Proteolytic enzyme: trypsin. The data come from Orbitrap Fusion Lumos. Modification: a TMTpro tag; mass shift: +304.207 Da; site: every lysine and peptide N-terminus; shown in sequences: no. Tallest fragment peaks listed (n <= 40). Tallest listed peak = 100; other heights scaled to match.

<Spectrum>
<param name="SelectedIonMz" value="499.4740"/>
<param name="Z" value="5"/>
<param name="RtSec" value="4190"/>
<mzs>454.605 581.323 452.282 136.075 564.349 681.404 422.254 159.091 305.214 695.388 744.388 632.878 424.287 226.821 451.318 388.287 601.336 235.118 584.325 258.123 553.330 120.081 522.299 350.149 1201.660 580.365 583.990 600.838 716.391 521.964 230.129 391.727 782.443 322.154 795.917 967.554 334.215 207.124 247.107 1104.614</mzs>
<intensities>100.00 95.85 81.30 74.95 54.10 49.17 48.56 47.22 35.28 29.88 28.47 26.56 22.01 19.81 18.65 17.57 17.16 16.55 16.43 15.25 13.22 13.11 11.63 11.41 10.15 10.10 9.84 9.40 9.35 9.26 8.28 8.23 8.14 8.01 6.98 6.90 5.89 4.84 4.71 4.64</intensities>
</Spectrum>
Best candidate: FEYWAMPHKDEK 0.99
Chemical formula: C98[13C]21H176N20[15N]6O29S; Intensity explained: 89%; Cleavages seen: 10 of 11; Order not fixed by the main ion series: A5-M6
Marked peaks:
ion	m/z
imm(F)	120.081
imm(Y)	136.075
imm(W)	159.091
int PH-CO	207.124
int WA-CO	230.129
int PH	235.118
int WA	258.123
tag ion	305.214
int YW-CO	322.154
int YW	350.149
y5^3	422.254
a1	424.287
y1	451.318
b1	452.282
y6^3	454.605
y8^3	521.964
y8^3 M+1	522.299
a2	553.330
y4^2	564.349
y2	580.365
b2	581.323
y9^3	583.990
y9^3 M+1	584.325
y5^2	632.878
y6^2	681.404
y3	695.388
a3	716.391
b3	744.388
y8^2	782.443